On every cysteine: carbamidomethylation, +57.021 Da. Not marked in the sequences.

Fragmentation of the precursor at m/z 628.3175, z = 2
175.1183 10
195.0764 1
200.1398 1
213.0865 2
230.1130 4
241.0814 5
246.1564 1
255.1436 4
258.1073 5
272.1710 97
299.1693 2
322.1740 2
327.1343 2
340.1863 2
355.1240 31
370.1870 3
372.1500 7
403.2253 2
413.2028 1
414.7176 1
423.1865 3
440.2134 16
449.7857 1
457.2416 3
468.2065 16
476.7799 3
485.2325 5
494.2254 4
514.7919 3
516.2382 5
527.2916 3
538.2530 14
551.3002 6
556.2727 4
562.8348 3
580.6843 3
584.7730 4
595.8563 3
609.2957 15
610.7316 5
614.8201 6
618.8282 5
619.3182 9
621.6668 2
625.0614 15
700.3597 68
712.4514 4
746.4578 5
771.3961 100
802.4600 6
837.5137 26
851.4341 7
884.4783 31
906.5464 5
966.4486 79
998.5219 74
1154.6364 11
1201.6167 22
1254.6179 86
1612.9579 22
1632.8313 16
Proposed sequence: QENLAALEDPR
ID confidence: secure, 99%
Alternatives: -
Chemical formula: C52H86N16O20 | Calculated monoisotopic mass: 1254.6204 Da | Error: +0.0 ppm | Explained intensity: 63% | From protein: ATP-dependent Clp protease proteolytic subunit (LOC112293411, A0A7I4B4G7) | Taxon: Physcomitrium patens | Order not fixed by the main ion series: Q1-E2, A6-L7, E8-D9
Matched peaks: y1 (175.1183), DP internal (213.0865), a2 (230.1130), b2-NH3 (241.0814), y2-NH3 (255.1436), b2 (258.1073), y2 (272.1710), NLA internal (299.1693), b3-NH3 (355.1240), b3 (372.1500), a4 (457.2416), b4-NH3 (468.2065), b4 (485.2325), y4 (516.2382), b5 (556.2727), b6-H2O (609.2957), y6 (700.3597), y7 (771.3961), y8 (884.4783), b9-H2O (966.4486), y9 (998.5219)

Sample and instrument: Organism(s): Physcomitrium patens. The enzyme used for digestion was trypsin. Measurements were performed with LTQ Orbitrap Velos as the instrument.